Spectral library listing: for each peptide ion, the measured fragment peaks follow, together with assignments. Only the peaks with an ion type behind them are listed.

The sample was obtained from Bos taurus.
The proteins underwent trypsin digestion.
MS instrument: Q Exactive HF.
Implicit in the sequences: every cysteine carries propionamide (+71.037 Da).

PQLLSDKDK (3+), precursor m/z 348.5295
74.061   102 <y1++>;
84.045   140 <imm Q-NH3>;
84.081   383 <imm K-NH3>;
86.097   999 <imm L/I>;
88.040   77 <imm D>;
101.071   57 <imm Q>;
129.102   452 <y1-H2O>;
130.086   168 <y1-NH3>;
147.113   294 <y1>;
173.129   71 <internal-LS-CO>;
183.113   52 <internal-LS-H2O>;
187.108   47 <y3-NH3++>;
198.124   51 <a2>;
201.123   62 <internal-LS>;
226.119   324 <b2>;
244.129   50 <y2-H2O>;
262.142   114 <y2>;
296.650   34 <y5++>;
339.202   247 <b3>;
342.855   54 <parent-NH3+++>;
353.188   46 <y6++>;
390.234   86 <y3>;
446.188   49 <internal-SDKD>;
452.288   57 <b4>;
464.760   99 <y8-H2O++>;
505.259   58 <y4>;
574.287   37 <y5-H2O>;
592.296   147 <y5>;
705.377   69 <y6>
Chance of being right: 99%

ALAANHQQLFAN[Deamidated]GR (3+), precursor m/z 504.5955
110.071   252 <imm H>;
120.081   262 <imm F>;
157.110   79 <y1-H2O>;
157.134   999 <a2>;
175.119   277 <y1>;
185.128   366 <b2>;
232.140   632 <y2>;
256.164   83 <b3>;
347.165   74 <y3>;
418.204   160 <y4>;
536.269   160 <y9++>;
565.271   258 <y5>;
628.812   119 <y11++>;
655.814   91 <y12-NH3++>;
664.326   395 <y12++>;
678.354   109 <y6>;
806.408   168 <y7>;
934.473   116 <y8>
Chance of being right: 99%

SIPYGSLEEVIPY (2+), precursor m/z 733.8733
102.055   27 <imm E>;
136.075   42 <imm Y>;
173.128   90 <a2>;
182.080   21 <y1>;
201.123   42 <b2>;
229.116   19 <internal-EV>;
261.123   20 <y2-H2O>;
279.133   999 <y2>;
318.144   22 <internal-PYG>;
392.220   17 <y3>;
405.174   27 <internal-PYGS>;
443.229   20 <b4-H2O>;
461.236   25 <b4>;
500.248   40 <b5-H2O>;
518.258   38 <b5>;
647.302   53 <internal-PYGSLE>;
700.362   20 <b7-H2O>;
847.417   30 <b8>;
958.450   23 <b9-H2O>;
988.496   38 <y9-H2O>;
1057.512   37 <b10-H2O>
Chance of being right: 99%